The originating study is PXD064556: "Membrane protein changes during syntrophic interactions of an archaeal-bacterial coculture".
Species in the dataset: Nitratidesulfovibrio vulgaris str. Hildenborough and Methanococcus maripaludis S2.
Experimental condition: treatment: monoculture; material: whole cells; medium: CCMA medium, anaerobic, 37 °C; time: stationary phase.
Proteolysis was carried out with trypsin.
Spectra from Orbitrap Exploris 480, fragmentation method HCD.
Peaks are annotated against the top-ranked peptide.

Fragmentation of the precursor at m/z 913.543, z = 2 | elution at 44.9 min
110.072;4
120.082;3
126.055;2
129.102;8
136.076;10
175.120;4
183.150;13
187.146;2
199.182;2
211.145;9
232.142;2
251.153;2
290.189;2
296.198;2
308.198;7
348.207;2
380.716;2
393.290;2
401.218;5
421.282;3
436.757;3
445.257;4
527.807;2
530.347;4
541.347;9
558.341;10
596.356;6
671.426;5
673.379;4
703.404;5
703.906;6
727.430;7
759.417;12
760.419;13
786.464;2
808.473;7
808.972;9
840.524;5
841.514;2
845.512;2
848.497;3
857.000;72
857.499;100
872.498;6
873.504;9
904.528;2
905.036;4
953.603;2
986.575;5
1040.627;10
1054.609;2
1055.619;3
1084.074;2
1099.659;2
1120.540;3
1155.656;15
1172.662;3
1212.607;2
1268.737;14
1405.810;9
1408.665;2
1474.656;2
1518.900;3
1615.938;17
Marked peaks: 857.499 is y15²⁺ M+1; 857.000 is y15²⁺; 1615.938 is y14; 1155.656 is y10; 1268.737 is y11; 183.150 is a2; 558.341 is b5; 1040.627 is y9; 211.145 is b2; 541.347 is y5; 1405.810 is y12; 808.972 is y14²⁺ M+1; 308.198 is b3; 808.473 is y14²⁺; 727.430 is y6; 703.906 is y12²⁺ M+1; 703.404 is y12²⁺; 986.575 is b9; 840.524 is y7; 671.426 is b6; 445.257 is internal PPLH; 905.036 is precursor-NH3²⁺; 175.120 is y1; 530.347 is a5; 110.072 is immonium H; 1518.900 is y13; 421.282 is b4; 848.497 is y15-NH3²⁺; 1099.659 is b10; 290.189 is b3-H2O; 393.290 is a4; 348.207 is internal PLH; 953.603 is y8; 251.153 is internal LH; 786.464 is b7; 232.142 is y2; 904.528 is precursor-H2O²⁺
First choice: IPPLHIDSIIWPVLGR
Est. probability: 0.99
Also possible: n/a
Mods: none; Molecular formula: C88H140N22O20; Bond coverage: 13 of 15; Protein: N-glycosylase/DNA lyase (MMP0304, Q6M0G7); Taxon: Methanococcus maripaludis; Neutral mass: 1825.071 Da; Residues whose order the peaks leave open: P12-L14
Likely interfering peptide: RVTAPAYLISVAENDAIEYVSNSPM(+15.99)ASENHPER/4 at m/z 912.45, with 401.218 is y3; 596.356 is b6; 759.417 is b7; 872.498 is b8